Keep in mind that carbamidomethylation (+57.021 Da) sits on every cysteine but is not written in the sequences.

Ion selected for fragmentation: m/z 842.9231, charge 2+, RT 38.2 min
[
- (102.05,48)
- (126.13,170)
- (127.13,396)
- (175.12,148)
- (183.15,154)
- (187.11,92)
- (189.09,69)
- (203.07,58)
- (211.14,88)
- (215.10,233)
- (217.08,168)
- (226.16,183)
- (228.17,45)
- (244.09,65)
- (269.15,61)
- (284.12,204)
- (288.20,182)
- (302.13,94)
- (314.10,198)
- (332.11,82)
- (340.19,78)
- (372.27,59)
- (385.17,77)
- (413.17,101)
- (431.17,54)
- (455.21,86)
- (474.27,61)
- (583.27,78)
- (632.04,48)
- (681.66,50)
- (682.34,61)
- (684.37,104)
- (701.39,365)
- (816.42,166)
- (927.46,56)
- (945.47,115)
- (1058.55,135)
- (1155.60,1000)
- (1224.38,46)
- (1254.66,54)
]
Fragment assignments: 102.05 (imm. E); 175.12 (y1+); 183.15 (int(PL-CO)); 187.11 (a2+); 189.09 (int(SE-CO)); 203.07 (int(DS)); 211.14 (int(PL)); 215.10 (b2+); 217.08 (int(SE)); 244.09 (int(DQ)); 284.12 (b3-H2O+); 288.20 (y2+); 302.13 (b3+); 314.10 (int(DSE-H2O)); 332.11 (int(DSE)); 340.19 (int(PLE)); 413.17 (b4-H2O+); 431.17 (b4+); 455.21 (int(PLED)); 474.27 (y4+); 583.27 (int(PLEDQ)); 682.34 (int(PLEDQV)); 684.37 (y6-NH3+); 701.39 (y6+); 816.42 (y7+); 927.46 (y8-H2O+); 945.47 (y8+); 1058.55 (y9+); 1155.60 (y10+); 1254.66 (y11+)
Proposed sequence: VDSEVPLEDQVGELR
Confidence in the match: high, 99%
Chemical formula: C71H117N19O28; Calculated mass: 1683.8315 Da; Bond coverage: 11 of 14; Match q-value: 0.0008; From protein: Aldo/keto reductase (KCV87_28875, A0AA45L500); Observed mass: 1683.832 Da

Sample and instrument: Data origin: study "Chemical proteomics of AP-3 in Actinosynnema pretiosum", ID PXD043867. Taxonomy: Actinosynnema pretiosum. Recorded for this sample: strain: ATCC 31280; material: mycelium cell lysate; genotype: wild type; extract: photoaffinity probe pull-down, streptavidin enrichment; tmt mix: dead-YNE control probe (126) and QG-YNE AP-3 probe (127). Digestion enzyme: trypsin. The measurements used Orbitrap Fusion Lumos as the mass spectrometer and HCD for fragmentation.